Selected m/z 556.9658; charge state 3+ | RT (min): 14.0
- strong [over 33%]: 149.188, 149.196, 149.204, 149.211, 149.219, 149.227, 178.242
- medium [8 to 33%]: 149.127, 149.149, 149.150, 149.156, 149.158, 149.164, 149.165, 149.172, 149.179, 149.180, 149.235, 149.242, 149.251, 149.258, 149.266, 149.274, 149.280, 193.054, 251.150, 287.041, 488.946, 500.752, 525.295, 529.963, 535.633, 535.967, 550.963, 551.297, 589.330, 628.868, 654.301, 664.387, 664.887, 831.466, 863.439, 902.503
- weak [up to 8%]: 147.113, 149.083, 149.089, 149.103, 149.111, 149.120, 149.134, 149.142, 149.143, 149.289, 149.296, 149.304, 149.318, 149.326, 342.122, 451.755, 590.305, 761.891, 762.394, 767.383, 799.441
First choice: M[Oxidation]GHAGAIIAGGKGGAKEK
ID confidence: 90%
Other contenders: none found
Chemical formula: C70H121N23O22S
Theoretical neutral mass: 1667.8777 Da
Share of listed intensity explained: 19%
Bond coverage: 8 of 17
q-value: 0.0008
From protein: Succinate--CoA ligase [ADP/GDP-forming] subunit alpha, mitochondrial (SUCLG1, P53597)
Position in protein: 297-314
Taxon: Homo sapiens
Observed mass: 1667.876 Da
Order not shown by the fragments: M1-G2, G5-I7, G10-K12, G13-E17
Labelled peaks: y1 (147.113) | y6 (589.330) | y9 (831.466) | y10 (902.503) | y10++ (451.755) | y14++ (628.868) | y15++ (664.387) | y16+++ (488.946) | b3 (342.122) | b7 (654.301) | b8 (767.383) | b17++ (761.891) | b7-CH4SO (590.305) | precursor-CH4SO+++ (535.633) | precursor-H2O+++ (550.963) | precursor-CH4SO+++ iso1 (535.967) | y15++ iso1 (664.887) | b17++ iso1 (762.394)

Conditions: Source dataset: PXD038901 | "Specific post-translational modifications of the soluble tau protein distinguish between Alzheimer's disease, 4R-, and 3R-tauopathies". Organism: Homo sapiens. The study asks whether post-translational modifications of soluble and aggregated tau distinguish Alzheimer's disease, 4R-tauopathies and 3R-tauopathies. Post mortem cortex from Alzheimer's disease, corticobasal degeneration, Pick's disease, frontotemporal lobar degeneration and non-demented control donors was split into sarkosyl-soluble and sarkosyl-insoluble fractions. These were analysed by untargeted and targeted LC-MS/MS. Sample conditions: material: post mortem brain cortex. The proteins underwent trypsin digestion. Spectra were acquired by HCD fragmentation; the instrument was Orbitrap Fusion Lumos.